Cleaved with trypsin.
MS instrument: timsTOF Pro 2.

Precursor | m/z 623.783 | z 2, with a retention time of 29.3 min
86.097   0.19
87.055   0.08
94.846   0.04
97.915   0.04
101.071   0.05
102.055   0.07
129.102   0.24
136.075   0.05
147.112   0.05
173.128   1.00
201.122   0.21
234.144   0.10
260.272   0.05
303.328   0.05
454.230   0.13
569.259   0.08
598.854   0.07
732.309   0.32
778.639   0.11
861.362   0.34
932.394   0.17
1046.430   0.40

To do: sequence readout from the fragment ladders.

Precursor m/z 623.783, charge 2+, neutral mass 1245.551 Da.

y ladder (C-terminus first), start = water + proton (19.018):
y1 147.112: +128.094 = K
y2 234.144: +87.032 = S
y4 454.230: +220.086 = a gap, perhaps G + Y
y5 569.259: +115.029 = D
y6 732.309: +163.050 = Y
y7 861.362: +129.053 = E
y8 932.394: +71.032 = A
y9 1046.430: +114.036 = N
Between the last y ion and the whole peptide (MH+): 200.13 = a gap, perhaps L/I + S, or T + V

These singly charged ions give only part of the sequence: <200.13>NAEYD<220.086>SK.

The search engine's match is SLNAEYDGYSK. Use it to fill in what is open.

The gap of 200.13 is SL, calculated 200.116.
The gap of 220.086 is GY, calculated 220.085.
The whole peptide comes to 1245.551 Da, against 1245.551 measured.

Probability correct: 99%
Matched peaks: 86.097 immonium L/I; 87.055 immonium N; 102.055 immonium E; 129.102 y1-H2O; 136.075 immonium Y; 147.112 y1; 173.128 a2; 201.122 b2; 234.144 y2; 454.230 y4; 569.259 y5; 732.309 y6; 861.362 y7; 932.394 y8; 1046.430 y9